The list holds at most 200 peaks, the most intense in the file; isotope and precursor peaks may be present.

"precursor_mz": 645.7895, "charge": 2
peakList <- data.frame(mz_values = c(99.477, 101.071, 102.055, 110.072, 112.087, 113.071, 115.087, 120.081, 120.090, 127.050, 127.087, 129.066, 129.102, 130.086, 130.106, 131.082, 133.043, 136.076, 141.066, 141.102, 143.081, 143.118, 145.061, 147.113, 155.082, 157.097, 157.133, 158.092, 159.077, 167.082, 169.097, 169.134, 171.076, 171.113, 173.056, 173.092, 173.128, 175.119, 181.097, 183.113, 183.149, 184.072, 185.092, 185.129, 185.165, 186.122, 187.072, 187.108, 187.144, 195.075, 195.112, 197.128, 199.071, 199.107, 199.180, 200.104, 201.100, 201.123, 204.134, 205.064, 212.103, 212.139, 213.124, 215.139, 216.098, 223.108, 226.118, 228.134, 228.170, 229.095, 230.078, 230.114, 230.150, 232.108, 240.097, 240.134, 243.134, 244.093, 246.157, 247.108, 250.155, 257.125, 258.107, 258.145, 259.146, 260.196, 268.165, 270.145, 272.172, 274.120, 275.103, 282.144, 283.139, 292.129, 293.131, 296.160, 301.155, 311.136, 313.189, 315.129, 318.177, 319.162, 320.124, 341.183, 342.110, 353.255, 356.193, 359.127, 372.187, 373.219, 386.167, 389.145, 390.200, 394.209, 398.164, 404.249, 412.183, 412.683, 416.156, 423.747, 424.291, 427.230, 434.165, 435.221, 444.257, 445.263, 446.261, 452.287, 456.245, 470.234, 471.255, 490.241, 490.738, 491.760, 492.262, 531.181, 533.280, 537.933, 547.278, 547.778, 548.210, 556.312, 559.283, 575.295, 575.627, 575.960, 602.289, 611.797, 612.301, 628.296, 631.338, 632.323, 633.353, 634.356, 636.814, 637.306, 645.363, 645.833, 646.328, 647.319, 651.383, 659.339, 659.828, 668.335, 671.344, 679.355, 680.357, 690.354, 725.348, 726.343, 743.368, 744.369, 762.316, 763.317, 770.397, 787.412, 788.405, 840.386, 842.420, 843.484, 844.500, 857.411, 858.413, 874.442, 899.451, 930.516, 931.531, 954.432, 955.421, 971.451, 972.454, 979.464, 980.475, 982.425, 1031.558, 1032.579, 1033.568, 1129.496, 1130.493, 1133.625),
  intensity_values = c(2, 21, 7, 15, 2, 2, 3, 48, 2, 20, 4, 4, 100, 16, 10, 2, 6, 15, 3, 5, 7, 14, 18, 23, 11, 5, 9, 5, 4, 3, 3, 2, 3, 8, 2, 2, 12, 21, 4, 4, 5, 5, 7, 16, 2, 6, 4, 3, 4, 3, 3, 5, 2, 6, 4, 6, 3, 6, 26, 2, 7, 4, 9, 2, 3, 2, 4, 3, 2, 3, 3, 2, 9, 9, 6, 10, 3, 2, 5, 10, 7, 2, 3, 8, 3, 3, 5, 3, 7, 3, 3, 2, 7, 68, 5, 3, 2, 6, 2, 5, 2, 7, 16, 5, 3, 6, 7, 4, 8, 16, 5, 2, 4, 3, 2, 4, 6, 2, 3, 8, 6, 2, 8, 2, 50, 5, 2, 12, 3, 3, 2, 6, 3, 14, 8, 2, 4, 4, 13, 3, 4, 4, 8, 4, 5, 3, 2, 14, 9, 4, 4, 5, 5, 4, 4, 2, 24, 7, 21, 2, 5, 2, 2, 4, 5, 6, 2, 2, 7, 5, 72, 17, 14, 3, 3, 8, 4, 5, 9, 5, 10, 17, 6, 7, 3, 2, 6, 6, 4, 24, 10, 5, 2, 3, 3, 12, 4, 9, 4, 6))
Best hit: [+57.0215]-DFNNPSDAPTR
ID confidence: 0.60
Alternatives: D[+57.0215]FNNPSDAPTR (confidence 0.10)
Localization is not certain.
Neutral mass: 1289.564 Da
What each peak is, assuming the first: 175.119: y1, 373.219: y3, 444.257: y4, 559.283: y5, 743.368: y7, 372.187: y7 2+, 857.411: y8, 971.451: y9, 173.056: b1, 320.124: b2, 434.165: b3, 548.210: b4, 158.092: y1-NH3, 356.193: y3-NH3, 427.230: y4-NH3, 840.386: y8-NH3, 954.432: y9-NH3, 416.156: b3-H2O, 531.181: b4-NH3, 145.061: a1, 292.129: a2, 270.145: int. APT, 112.087: R-NH3 immonium, 120.081: F immonium, 293.131: a2 isotope, 445.263: y4 isotope, 744.369: y7 isotope, 858.413: y8 isotope, 972.454: y9 isotope

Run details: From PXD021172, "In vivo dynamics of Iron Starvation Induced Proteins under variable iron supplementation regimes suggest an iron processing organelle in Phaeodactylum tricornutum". The sample was sourced from Phaeodactylum tricornutum. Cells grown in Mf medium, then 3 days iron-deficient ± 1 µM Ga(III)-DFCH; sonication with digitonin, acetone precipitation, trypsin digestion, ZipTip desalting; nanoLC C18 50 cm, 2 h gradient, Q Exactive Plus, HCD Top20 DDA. Conditions of this sample: material: cells. Cleaved with trypsin. The spectra were recorded on Q Exactive Plus.